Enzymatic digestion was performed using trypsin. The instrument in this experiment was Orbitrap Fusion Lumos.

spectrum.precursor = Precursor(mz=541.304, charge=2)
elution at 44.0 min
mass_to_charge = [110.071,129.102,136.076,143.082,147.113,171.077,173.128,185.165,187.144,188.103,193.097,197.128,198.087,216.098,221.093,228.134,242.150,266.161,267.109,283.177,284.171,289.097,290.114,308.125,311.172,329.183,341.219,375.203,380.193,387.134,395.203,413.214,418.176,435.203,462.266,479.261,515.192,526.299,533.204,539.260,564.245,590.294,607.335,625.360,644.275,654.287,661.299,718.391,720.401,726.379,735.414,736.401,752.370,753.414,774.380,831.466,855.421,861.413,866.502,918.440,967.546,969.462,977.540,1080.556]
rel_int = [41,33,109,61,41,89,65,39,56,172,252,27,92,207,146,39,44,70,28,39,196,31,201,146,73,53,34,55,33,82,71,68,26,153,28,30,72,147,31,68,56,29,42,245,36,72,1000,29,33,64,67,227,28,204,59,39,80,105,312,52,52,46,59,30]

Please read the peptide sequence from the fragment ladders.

Precursor m/z 541.304, charge 2+, neutral mass 1080.593 Da.

Reading from the C-terminal end, the y series starts at water plus a proton (19.018):
y1 147.113: +128.095 = K
y2 284.171: +137.058 = H
y3 413.214: +129.043 = E
y4 526.299: +113.085 = L/I
y5 625.360: +99.061 = V
y6 753.414: +128.054 = Q
y7 866.502: +113.088 = L/I
y8 967.546: +101.044 = T
Whole peptide (MH+) minus the last y ion: 114.05 = N

b fragments, read from the N-terminus, starting with one proton (1.007):
b2 216.098: +215.091 = a gap that fits N + T, or Q + S (order open)
b3 329.183: +113.085 = L/I

matched_peptide = NTLQVLEHK; calculated_mass = 1080.593 Da. These steps cannot tell L from I.

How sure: 0.99
Assignments: 866.502 [y7]; 625.360 [y5]; 736.401 [y6-NH3]; 216.098 [b2]; 753.414 [y6]; 284.171 [y2]; 188.103 [a2]; 526.299 [y4]; 198.087 [b2-H2O]; 311.172 [b3-H2O]; 395.203 [y3-H2O]; 266.161 [y2-H2O]; 413.214 [y3]; 735.414 [y6-H2O]; 329.183 [b3]; 967.546 [y8]; 147.113 [y1]; 110.071 [immonium H]; 341.219 [internal-LQV]; 380.193 [internal-LEH]; 129.102 [y1-H2O]; 479.261 [internal-VLEH]
Probably mixed in: GYSIPEC[Carbamidomethyl]QK (2+), giving 221.093 [b2]; 308.125 [b3]; 435.203 [y3]; 564.245 [y4]; 661.299 [y5]; 774.380 [y6]; 861.413 [y7]